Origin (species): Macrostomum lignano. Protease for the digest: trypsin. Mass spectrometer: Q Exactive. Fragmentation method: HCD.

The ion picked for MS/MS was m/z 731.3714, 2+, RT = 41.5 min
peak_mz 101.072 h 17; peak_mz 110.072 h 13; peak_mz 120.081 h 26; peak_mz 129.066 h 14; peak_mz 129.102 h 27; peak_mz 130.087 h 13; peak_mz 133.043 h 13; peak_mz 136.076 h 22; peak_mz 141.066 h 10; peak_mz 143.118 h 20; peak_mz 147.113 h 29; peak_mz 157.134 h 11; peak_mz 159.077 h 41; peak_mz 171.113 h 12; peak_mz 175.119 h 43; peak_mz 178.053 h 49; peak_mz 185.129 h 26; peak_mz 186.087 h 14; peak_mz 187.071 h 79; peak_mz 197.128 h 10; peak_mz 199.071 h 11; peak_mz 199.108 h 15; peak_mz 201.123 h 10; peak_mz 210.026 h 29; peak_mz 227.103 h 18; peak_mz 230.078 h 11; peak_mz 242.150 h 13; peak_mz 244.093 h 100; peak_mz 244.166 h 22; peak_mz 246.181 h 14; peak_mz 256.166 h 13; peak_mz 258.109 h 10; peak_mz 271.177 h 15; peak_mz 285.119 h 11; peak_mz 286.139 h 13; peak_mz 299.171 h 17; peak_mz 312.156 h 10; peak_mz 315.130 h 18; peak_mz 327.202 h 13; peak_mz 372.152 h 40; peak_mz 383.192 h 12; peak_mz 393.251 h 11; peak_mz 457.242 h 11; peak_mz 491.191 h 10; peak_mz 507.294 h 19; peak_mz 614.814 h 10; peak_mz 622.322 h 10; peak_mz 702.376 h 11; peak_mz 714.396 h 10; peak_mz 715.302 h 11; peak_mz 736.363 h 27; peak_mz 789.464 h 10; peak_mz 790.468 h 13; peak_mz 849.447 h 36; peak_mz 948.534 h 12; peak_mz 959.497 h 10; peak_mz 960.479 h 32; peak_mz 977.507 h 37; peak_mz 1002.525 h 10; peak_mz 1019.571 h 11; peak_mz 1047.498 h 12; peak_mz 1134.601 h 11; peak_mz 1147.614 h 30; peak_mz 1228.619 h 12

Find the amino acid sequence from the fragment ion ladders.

The neutral mass is 1460.728 Da for the 2+ precursor at m/z 731.3714.

y ladder, starting at 19.018 for water plus a proton, read from the C-terminus:
y1 147.113: +128.095 = K
y2 246.181: +99.068 = V
y3 393.251: +147.070 = F
y4 507.294: +114.043 = N
y5 622.322: +115.028 = D
y6 736.363: +114.041 = N
y7 849.447: +113.084 = L/I
y8 977.507: +128.060 = Q
y10 1147.614: +170.107 = a gap that could be A + V, or G + L/I
MH+ exceeds the last y ion by 314.12, corresponding to a gap that could be Q + W

b ladder, read from the N-terminal end, beginning with a proton (1.007):
b? 187.071: +186.064 = a gap that could be W, or A + D, or E + G
b? 244.093: +57.022 = G
b? 315.130: +71.037 = A
b? 372.152: +57.022 = G

The complement of y 977.507 lies 113.08 from b 372.152: L/I

These singly charged ions give only part of the sequence: <186.064>GAGLQLNDNFVK. Any L could be I.

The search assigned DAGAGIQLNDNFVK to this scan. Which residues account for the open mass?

- DA: calculated 186.064, observed 186.064
The peptide's calculated mass is 1460.726 Da.

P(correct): 99%
Labelled peaks: 244.093 = b3, 187.071 = b2, 159.077 = a2, 372.152 = b5, 977.507 = y8, 849.447 = y7, 960.479 = y8-NH3, 1147.614 = y10, 147.113 = y1, 736.363 = y6, 129.102 = y1-H2O, 120.081 = imm(F), 143.118 = internal GI-CO, 507.294 = y4, 315.130 = b4, 299.171 = internal GIQ, 101.072 = imm(Q), 129.066 = internal AG, 186.087 = internal GAG, 246.181 = y2, 242.150 = internal IQ, 130.087 = y1-NH3, 171.113 = internal GI, 230.078 = internal ND, 393.251 = y3, 491.191 = internal NDNF, 622.322 = y5, 959.497 = y8-H2O